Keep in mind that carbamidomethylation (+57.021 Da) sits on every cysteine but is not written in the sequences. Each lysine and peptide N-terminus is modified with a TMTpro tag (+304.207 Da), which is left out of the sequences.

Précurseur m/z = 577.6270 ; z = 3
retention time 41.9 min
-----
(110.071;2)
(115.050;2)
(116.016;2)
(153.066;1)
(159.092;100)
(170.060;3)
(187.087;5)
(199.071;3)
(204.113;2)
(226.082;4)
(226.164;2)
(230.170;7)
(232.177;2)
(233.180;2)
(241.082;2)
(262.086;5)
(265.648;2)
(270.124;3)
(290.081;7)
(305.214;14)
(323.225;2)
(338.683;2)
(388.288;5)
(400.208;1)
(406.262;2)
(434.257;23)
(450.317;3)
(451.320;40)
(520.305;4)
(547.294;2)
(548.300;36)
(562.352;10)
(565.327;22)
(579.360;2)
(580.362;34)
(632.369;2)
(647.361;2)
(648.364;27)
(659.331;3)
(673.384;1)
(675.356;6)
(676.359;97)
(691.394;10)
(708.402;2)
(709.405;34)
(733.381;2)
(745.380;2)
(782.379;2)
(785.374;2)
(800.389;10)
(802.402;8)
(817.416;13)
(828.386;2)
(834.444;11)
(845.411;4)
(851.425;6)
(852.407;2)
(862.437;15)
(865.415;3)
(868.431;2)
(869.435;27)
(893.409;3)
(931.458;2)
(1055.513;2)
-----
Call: ENQWCEEK
Posterior probability: 0.99
Modifications: only the fixed ones | Molecular formula: C62[13C]14H117N15[15N]4O24S | Precursor error: +0.1 ppm | Share of listed intensity explained: 78% | From protein: S-phase kinase-associated protein 1 (Skp1, Q6PEC4) | Location: 156-163 | Neutral mass: 1729.859 Da | Order taken from the database: none
Ions assigned:
W immonium 159.092
y1++ 226.164
int CE-CO 262.086
int CE 290.081
cleaved tag 305.214
a1 406.262
b1 434.257
y1 451.320
a2 520.305
b2 548.300
y2-H2O 562.352
y2 580.362
a3 648.364
b3-NH3 659.331
b3 676.359
y3-H2O 691.394
y3 709.405
a4 834.444
b4-NH3 845.411
y4-H2O 851.425
y4-NH3 852.407
b4 862.437
y4 869.435
y5 1055.513

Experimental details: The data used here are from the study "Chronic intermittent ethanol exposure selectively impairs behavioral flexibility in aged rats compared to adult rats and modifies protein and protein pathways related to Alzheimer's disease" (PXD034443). Organism: Rattus norvegicus. Sample details: material: hippocampus; time: young adult (8 weeks old at start); tmt mix: ethanol gavage and water gavage rats; fraction: 15. The proteins had been digested by trypsin. MS/MS acquired on Q Exactive HF.